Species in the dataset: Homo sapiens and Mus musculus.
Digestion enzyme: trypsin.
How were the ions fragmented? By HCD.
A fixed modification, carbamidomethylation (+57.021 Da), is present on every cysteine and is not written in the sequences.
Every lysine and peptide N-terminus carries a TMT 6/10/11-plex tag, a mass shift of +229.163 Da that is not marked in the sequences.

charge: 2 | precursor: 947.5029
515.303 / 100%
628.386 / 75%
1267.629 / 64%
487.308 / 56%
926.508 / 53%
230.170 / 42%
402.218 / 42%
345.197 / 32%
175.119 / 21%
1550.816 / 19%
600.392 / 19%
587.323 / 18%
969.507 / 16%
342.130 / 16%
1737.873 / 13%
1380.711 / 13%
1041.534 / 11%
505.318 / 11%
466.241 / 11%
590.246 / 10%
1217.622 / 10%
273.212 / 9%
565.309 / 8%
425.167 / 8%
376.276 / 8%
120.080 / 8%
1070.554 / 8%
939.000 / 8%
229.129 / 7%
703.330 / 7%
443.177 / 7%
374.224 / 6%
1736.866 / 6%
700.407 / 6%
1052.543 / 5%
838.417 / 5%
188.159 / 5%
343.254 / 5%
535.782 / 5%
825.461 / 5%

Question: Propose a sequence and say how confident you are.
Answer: LEDLLQDSMDEK, probability 0.90

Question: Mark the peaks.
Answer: 376.276 = y1 +K | 505.318 = y2 +E | 838.417 = y5 +SMD | 343.254 = b1 +L | 587.323 = b3 +ED | 700.407 = b4 +L | 487.308 = y2-H2O | 230.170 = intact tag
Probably co-isolated: DGLLPEDTFIVGYAR/2 at m/z 948.01, with 175.119 = y1 | 402.218 = b2 | 466.241 = y4 | 515.303 = b3 | 565.309 = y5 | 628.386 = b4 | 825.461 = y7 | 926.508 = y8 | 969.507 = b7 | 1041.534 = y9 | 1070.554 = b8 | 1217.622 = b9 | 1267.629 = y11 | 1380.711 = y12 | 1550.816 = y14